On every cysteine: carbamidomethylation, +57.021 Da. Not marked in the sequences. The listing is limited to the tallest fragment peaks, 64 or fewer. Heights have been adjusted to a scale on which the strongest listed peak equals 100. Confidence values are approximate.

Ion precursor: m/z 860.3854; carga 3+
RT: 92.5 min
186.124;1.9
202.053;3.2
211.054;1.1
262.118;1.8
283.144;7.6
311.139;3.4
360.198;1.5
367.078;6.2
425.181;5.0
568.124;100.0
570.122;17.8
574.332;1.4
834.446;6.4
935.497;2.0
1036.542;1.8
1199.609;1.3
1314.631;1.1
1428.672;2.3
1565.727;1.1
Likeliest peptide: YFNVAGACMHNDYTTPYTLGQR (99%)
Mods: only the fixed ones | Molecular formula: C113H163N31O35S2 | Theoretical neutral mass: 2578.1369 Da | Explained intensity: 21% | Measured neutral mass: 2578.134 Da
Peak annotations: {"a2": 283.144, "y7": 834.446, "b3": 425.181, "b2": 311.139, "y12": 1428.672, "y8": 935.497, "y9": 1036.542, "y3": 360.198, "y5": 574.332, "y10": 1199.609, "y11": 1314.631, "y13": 1565.727}

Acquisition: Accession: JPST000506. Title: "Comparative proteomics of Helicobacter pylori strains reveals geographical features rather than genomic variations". The sample: organism: Helicobacter pylori. Proteolytic enzyme: trypsin.